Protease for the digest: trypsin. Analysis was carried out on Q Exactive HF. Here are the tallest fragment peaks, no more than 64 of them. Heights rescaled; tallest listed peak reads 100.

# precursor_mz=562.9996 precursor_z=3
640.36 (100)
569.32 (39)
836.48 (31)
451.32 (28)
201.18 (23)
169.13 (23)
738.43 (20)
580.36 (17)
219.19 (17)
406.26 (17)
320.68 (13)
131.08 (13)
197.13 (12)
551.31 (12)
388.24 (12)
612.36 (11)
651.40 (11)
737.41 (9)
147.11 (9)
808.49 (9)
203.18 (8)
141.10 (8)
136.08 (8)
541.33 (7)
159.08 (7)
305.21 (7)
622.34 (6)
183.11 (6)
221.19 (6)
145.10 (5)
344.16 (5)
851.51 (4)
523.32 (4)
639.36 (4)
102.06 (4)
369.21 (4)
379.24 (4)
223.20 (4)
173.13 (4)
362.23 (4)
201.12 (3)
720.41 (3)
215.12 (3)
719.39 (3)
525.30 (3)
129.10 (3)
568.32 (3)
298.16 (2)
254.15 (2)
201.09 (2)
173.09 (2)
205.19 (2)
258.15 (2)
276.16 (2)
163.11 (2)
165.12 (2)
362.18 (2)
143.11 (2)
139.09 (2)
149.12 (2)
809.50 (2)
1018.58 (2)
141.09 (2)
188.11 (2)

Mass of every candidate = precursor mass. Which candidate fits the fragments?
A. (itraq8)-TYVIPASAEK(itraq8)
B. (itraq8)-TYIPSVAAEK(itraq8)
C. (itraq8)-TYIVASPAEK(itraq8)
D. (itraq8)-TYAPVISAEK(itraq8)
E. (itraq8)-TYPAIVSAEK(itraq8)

D, peptide (itraq8)-TYAPVISAEK(itraq8). Matching b and y ions: 6 for A, 5 for B, 5 for C, 10 for D and 7 for E.

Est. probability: 99%
Identified fragments:
  102.06 immonium E
  131.08 internal-SA-CO
  136.08 immonium Y
  159.08 internal-SA
  169.13 internal-PV-CO
  173.09 internal-AE-CO
  173.13 internal-IS-CO
  183.11 internal-IS-H2O
  197.13 internal-PV
  201.09 internal-AE
  201.12 internal-IS
  305.21 cleaved tag
  406.26 b1
  451.32 y1
  541.33 a2
  551.31 b2-H2O
  569.32 b2
  580.36 y2
  612.36 a3
  622.34 b3-H2O
  640.36 b3
  651.40 y3
  719.39 b4-H2O
  720.41 y4-H2O
  737.41 b4
  738.43 y4
  808.49 a5
  836.48 b5
  851.51 y5
  1018.58 b7-H2O